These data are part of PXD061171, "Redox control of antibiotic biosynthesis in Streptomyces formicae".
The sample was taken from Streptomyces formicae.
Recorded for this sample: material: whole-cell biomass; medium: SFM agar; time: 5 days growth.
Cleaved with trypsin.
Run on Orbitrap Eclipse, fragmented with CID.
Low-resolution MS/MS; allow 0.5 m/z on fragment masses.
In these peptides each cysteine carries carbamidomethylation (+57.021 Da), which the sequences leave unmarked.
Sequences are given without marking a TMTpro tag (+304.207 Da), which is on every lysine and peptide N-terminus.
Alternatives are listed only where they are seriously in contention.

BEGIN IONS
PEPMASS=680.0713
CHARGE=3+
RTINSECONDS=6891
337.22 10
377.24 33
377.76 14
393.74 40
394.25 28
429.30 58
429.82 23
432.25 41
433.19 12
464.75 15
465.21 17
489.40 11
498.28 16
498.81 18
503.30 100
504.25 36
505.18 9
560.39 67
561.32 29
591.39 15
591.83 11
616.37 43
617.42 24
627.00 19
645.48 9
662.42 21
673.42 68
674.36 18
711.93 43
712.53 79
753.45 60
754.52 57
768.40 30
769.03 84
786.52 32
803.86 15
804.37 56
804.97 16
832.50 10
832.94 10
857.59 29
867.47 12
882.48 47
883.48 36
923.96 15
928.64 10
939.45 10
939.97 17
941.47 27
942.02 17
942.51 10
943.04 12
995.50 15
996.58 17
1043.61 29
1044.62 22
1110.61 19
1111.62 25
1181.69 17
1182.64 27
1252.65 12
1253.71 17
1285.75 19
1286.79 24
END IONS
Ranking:
1. ALALLAADLEHIAGSLR (prob. 0.99)
Mods: only the fixed ones | Formula: C85[13C]7H157N23[15N]2O26 | Mass error: +0.7 ppm | Intensity explained: 53% | Protein match: 3-carboxy-cis,cis-muconate cycloisomerase (KY5_6723, A0A291QJ53) | Residues: 128-144
What each peak is:
ion	m/z
y7(2+)	377.24
y4	432.25
y4 isotope	433.19
b2 or y9-H2O(2+)	489.40
y9(2+)	498.28
y5	503.30
y5 isotope	504.25
b3	560.39
b3 isotope	561.32
y11(2+)	591.39
y6	616.37
y12(2+)	627.00
a4	645.48
b4	673.42
b4 isotope	674.36
b11(2+)	711.93
y7	753.45
b5	786.52
b13(2+)	804.37
b14(2+)	832.94
b6	857.59
y8	882.48
b7	928.64
y9	995.50
b8	1043.61
b8 isotope	1044.62
y10	1110.61
y11	1181.69
y12	1252.65
b10	1285.75